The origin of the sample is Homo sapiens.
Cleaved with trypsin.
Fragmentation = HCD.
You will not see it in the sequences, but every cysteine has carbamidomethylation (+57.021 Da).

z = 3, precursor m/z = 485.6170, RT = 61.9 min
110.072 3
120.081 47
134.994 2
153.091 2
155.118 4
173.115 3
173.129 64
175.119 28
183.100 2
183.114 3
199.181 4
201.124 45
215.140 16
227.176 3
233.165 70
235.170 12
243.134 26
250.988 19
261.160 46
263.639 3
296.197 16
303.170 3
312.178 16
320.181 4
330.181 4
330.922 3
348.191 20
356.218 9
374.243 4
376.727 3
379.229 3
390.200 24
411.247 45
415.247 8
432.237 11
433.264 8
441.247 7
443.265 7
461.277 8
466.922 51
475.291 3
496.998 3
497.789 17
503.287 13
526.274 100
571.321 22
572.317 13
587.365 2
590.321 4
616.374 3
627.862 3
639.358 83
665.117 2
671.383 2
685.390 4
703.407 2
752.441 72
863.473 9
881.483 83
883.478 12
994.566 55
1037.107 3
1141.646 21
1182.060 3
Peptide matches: {"LSIFLELIDVHR": 0.99}
Calculated mass: 1453.8293 Da
Explained intensity: 86%
Backbone bonds with an ion: 11 of 11
Source protein: Tetratricopeptide repeat protein 21B (TTC21B, Q7Z4L5)
Location: 617-628
Taxon: Homo sapiens
Neutral mass: 1453.829 Da
Order taken from the database: none
Explained peaks:
m/z 175.119: y1 +R
m/z 312.178: y2 +H
m/z 411.247: y3 +V
m/z 526.274: y4 +D
m/z 263.639: y4^2+
m/z 639.358: y5 +I
m/z 320.181: y5^2+
m/z 752.441: y6 +L
m/z 376.727: y6^2+
m/z 881.483: y7 +E
m/z 441.247: y7^2+
m/z 994.566: y8 +L
m/z 497.789: y8^2+
m/z 1141.646: y9 +F
m/z 571.321: y9^2+
m/z 627.862: y10^2+ +I
m/z 671.383: y11^2+ +S
m/z 201.124: b2 +LS
m/z 461.277: b4 +IF
m/z 703.407: b6 +LE
m/z 863.473: y7-H2O
m/z 432.237: y7-H2O^2+
m/z 183.114: b2-H2O
m/z 296.197: b3-H2O
m/z 443.265: b4-H2O
m/z 685.390: b6-H2O
m/z 173.129: a2
m/z 199.181: int LI-CO
m/z 215.140: int LE-CO
m/z 227.176: int LI
m/z 233.165: int IF-CO
m/z 243.134: int LE
m/z 261.160: int IF
m/z 330.181: int SIF-H2O
m/z 348.191: int SIF
m/z 356.218: int LEL
m/z 374.243: int IFL
m/z 390.200: int FLE
m/z 503.287: int IFLE
m/z 110.072: imm H
m/z 120.081: imm F